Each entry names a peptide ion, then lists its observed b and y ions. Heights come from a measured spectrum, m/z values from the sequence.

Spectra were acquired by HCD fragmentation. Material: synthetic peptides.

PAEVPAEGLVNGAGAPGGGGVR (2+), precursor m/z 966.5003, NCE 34
169.0972 409 b2
175.1190 189 y1
298.1397 999 b3
397.2082 247 b4
599.3260 221 y7
670.3631 40 y8
727.3846 108 y9
768.3999 53 y18 2+
798.4217 26 y10
855.4431 143 y11
864.4462 28 b9
969.4861 264 y12
1068.5544 151 y13
1181.6385 51 y14
1238.6600 241 y15
1367.7026 100 y16
1438.7397 69 y17
1535.7925 785 y18

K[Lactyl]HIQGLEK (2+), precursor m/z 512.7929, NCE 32
147.1128 692 y1
276.1554 242 y2
290.1661 12 b4 2+
318.6768 30 b5 2+
338.1823 999 b2
375.2189 26 b6 2+
389.2395 61 y3
412.7349 510 y7 2+
446.2609 263 y4
451.2664 349 b3
574.3195 269 y5
579.3250 157 b4
636.3464 181 b5
687.4036 737 y6
749.4304 240 b6
824.4625 245 y7
878.4730 270 b7

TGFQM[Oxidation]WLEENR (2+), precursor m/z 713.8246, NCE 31
159.0764 307 b2
175.1190 999 y1
289.1619 336 y2
306.1448 66 b3
418.2045 203 y3
434.2034 220 b4
497.2266 20 y7 2+
547.2471 518 y4
561.2559 19 y8 2+
581.2388 106 b5
660.3311 447 y5
663.3008 10 y10 2+
767.3181 17 b6
846.4105 469 y6
993.4459 250 y7
1121.5044 148 y8
1325.5942 4 y10

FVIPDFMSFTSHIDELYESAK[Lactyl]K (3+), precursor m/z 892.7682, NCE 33
147.1128 180 y1
247.1441 999 b2
347.2289 264 y2
505.2980 131 y4
634.3406 128 y5
797.4039 226 y6
913.9440 215 y15 2+
1039.5306 140 y8
1154.5576 237 y9
1159.0383 373 y19 2+
1267.6416 382 y10
1491.7325 213 y12

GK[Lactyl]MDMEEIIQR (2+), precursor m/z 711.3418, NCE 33
175.1190 337 y1
258.1448 766 b2
303.1775 205 y2
389.1853 98 b3
416.2616 210 y3
504.2122 38 b4
529.3456 204 y4
658.3882 231 y5
787.4308 248 y6
918.4713 380 y7
1033.4983 693 y8
1164.5387 999 y9

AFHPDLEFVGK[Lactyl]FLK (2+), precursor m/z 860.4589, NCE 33
147.1128 253 y1
260.1969 161 y2
356.1717 847 b3
407.2653 152 y3
568.2514 45 b5
607.3813 75 y4
664.4028 350 y5
681.3355 32 b6
682.8766 63 y11 2+
751.4061 106 y12 2+
763.4713 99 y6
810.3781 69 b7
910.5397 164 y7
957.4465 75 b8
1039.5823 84 y8
1056.5149 83 b9
1113.5364 75 b10
1152.6664 127 y9
1267.6932 102 y10
1313.6525 102 b11
1364.7460 999 y11
1460.7208 44 b12

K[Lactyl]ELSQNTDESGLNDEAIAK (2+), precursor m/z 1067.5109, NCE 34
147.1128 172 y1
218.1499 443 y2
330.1660 999 b2
331.2340 353 y3
402.2711 245 y4
443.2500 854 b3
531.3137 307 y5
930.4891 273 y9
1017.5211 258 y10
1261.5543 295 b11
1261.5907 295 y12
1362.6383 311 y13
1476.6813 253 y14

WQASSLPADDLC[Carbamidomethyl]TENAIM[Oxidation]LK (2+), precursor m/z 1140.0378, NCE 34
147.1128 182 y1
315.1452 999 b2
386.1823 499 b3
407.2323 285 y3
520.3163 105 y4
591.3535 152 y5
673.3304 147 b6
705.3964 226 y6
834.4390 115 y7
935.4866 122 y8